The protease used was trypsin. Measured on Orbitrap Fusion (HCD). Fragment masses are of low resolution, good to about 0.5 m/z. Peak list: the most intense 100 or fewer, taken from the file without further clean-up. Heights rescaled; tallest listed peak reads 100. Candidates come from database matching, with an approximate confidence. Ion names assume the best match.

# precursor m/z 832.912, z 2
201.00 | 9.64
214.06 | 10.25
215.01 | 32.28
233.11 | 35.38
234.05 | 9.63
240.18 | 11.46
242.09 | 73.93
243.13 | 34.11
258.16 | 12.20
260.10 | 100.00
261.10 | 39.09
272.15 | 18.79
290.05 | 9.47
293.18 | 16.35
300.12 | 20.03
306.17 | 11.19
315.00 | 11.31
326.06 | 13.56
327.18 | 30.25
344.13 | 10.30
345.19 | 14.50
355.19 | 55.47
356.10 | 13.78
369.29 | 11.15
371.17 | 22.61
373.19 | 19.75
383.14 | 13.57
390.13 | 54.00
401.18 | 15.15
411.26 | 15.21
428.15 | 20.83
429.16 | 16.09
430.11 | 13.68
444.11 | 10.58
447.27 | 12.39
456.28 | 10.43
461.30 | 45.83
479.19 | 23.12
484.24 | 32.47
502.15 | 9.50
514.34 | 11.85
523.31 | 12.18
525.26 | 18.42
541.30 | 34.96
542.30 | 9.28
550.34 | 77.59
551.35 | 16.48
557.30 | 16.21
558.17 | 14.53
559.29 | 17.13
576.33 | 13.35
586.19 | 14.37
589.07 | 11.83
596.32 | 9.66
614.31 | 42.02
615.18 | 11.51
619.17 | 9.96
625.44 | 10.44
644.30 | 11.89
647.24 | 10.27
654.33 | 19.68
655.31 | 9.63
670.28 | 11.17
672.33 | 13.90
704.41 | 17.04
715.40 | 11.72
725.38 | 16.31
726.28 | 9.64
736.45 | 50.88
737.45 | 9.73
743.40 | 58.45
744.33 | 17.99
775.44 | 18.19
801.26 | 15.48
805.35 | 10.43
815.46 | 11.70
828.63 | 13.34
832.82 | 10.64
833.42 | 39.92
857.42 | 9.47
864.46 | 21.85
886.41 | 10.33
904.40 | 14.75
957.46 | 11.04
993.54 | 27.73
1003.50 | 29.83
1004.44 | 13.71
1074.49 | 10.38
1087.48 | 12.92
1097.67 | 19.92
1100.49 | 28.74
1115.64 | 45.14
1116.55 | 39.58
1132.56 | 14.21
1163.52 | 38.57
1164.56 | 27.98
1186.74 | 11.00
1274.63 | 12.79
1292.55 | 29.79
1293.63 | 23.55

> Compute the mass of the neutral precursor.
Computed: 1663.809 Da. Method: (m/z − 1.00728) × 2.

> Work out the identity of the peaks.
242.09 b3-H2O, 260.10 b3, 272.15 y3-H2O, 290.05 y3, 345.19 a4, 355.19 b4-H2O, 356.10 b4-H2O iso1, 373.19 b4, 484.24 b5-H2O, 502.15 b5, 541.30 b6-H2O, 542.30 b6-H2O iso1, 550.34 y5, 551.35 y5 iso1, 559.29 b6, 654.33 b7-H2O, 655.31 b7-H2O iso1, 672.33 b7, 736.45 y6, 737.45 y6 iso1, 801.26 b8, 864.46 y7, 993.54 y8, 1097.67 b10-H2O, 1115.64 b10, 1116.55 b10 iso1, 1163.52 y10, 1164.56 y10 iso1, 1292.55 y11, 1293.63 y11 iso1

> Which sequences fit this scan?
- SATIEGIEKWPYEAA - 99%